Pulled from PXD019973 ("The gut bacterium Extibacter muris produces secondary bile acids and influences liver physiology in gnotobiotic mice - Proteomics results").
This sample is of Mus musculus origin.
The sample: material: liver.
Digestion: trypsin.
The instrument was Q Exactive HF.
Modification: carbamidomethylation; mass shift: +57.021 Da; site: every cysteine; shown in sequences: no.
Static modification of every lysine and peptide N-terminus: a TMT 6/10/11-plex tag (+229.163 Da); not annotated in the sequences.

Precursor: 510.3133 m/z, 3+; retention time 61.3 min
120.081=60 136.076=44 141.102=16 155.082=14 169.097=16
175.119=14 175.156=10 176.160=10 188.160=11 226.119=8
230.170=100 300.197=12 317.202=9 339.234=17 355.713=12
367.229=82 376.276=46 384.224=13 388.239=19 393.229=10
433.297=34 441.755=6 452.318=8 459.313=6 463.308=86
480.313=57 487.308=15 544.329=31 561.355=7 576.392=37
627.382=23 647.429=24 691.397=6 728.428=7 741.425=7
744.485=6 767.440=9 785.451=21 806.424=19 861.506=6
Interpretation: HLFTGPALSK
Assignment confidence: 99%
Modifications: only the fixed ones
Theoretical neutral mass: 1527.9179 Da
Explained intensity: 74%
Bonds covered: 9 of 9
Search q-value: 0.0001
Source protein: Fumarylacetoacetase (Fah, P35505)
Protein positions: 48-57
Taxon: Mus musculus
Precursor neutral mass: 1527.918 Da
Order not fixed by the main ion series: none
Matched peaks: 120.081: immonium F; 141.102: internal PA-CO; 155.082: internal GP; 169.097: internal PA; 226.119: internal GPA; 230.170: whole tag; 339.234: a1; 355.713: b4-H2O^2; 367.229: b1; 376.276: y1; 384.224: b5-H2O^2; 388.239: y9^3; 393.229: b5^2; 441.755: b6^2; 452.318: a2; 463.308: y2; 480.313: b2; 576.392: y3; 627.382: b3; 647.429: y4; 728.428: b4; 744.485: y5; 767.440: b5-H2O; 785.451: b5